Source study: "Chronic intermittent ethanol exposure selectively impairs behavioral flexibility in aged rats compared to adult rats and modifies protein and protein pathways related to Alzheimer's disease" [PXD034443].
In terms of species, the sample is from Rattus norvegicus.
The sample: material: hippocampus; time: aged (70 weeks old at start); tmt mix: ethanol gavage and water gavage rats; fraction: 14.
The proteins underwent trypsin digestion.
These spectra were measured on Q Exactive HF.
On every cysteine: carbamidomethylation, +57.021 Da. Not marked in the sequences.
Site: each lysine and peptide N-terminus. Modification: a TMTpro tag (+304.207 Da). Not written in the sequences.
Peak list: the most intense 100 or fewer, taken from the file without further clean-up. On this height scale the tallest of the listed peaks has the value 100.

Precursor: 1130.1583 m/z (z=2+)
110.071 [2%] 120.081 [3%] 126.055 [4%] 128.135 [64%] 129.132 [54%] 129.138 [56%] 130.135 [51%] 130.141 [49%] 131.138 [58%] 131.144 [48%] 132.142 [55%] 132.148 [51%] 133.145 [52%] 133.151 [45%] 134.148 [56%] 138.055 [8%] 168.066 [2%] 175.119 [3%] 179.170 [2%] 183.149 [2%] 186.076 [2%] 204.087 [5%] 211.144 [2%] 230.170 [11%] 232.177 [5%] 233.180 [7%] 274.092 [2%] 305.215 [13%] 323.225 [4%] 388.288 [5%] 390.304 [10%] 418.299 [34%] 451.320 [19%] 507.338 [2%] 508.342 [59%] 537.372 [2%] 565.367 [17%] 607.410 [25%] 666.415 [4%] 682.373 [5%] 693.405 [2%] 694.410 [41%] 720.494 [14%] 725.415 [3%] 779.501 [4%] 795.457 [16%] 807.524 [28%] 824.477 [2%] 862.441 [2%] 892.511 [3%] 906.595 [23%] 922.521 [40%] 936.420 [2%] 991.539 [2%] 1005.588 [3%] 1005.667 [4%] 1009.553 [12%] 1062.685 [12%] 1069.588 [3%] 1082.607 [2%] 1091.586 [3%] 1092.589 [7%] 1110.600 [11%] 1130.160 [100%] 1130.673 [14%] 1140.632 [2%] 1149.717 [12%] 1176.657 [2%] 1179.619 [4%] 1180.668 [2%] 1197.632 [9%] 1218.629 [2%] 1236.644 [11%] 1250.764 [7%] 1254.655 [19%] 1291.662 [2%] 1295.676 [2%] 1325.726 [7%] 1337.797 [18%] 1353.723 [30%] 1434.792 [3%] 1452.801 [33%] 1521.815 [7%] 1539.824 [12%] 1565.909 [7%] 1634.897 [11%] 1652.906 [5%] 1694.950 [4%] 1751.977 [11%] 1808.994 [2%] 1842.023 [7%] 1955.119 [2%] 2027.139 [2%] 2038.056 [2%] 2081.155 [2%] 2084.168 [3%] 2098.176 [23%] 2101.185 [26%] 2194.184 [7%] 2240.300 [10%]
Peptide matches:
  LFEIDSTSGVVSLVGK 99%
Formula: C90[13C]14H173N19[15N]4O31
Theoretical neutral mass: 2258.3019 Da
Precursor mass error: +0.1 ppm
Explained intensity: 86%
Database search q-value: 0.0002
Organism: Rattus norvegicus
Neutral mass: 2258.302 Da
Fragment ions: y_1 (451.320) | y_2 (508.342) | y_3 (607.410) | y_4 (720.494) | y_5 (807.524) | y_6 (906.595) | y_7 (1005.667) | y_8 (1062.685) | y_9 (1149.717) | y_10 (1250.764) | y_11 (1337.797) | y_13 (1565.909) | y_14 (1694.950) | y_15 (1842.023) | b_1 (418.299) | b_2 (565.367) | b_3 (694.410) | b_5 (922.521) | b_6 (1009.553) | b_7 (1110.600) | b_8 (1197.632) | b_9 (1254.655) | b_10 (1353.723) | b_11 (1452.801) | b_12 (1539.824) | b_13 (1652.906) | b_14 (1751.977) | b_15 (1808.994) | b_6-H2O (991.539) | b_7-H2O (1092.589) | b_8-H2O (1179.619) | b_9-H2O (1236.644) | b_11-H2O (1434.792) | b_12-H2O (1521.815) | b_13-H2O (1634.897) | a_1 (390.304) | a_2 (537.372) | a_3 (666.415) | a_7 (1082.607) | a_10 (1325.726) | p++ (1130.160) | immonium F (120.081) | cleaved tag (305.215) | reporter ion (128.135) | reporter ion (129.132) | reporter ion (129.138) | reporter ion (130.135) | reporter ion (130.141) | reporter ion (131.138) | reporter ion (131.144) | reporter ion (132.142) | reporter ion (132.148) | reporter ion (133.145) | reporter ion (133.151) | reporter ion (134.148)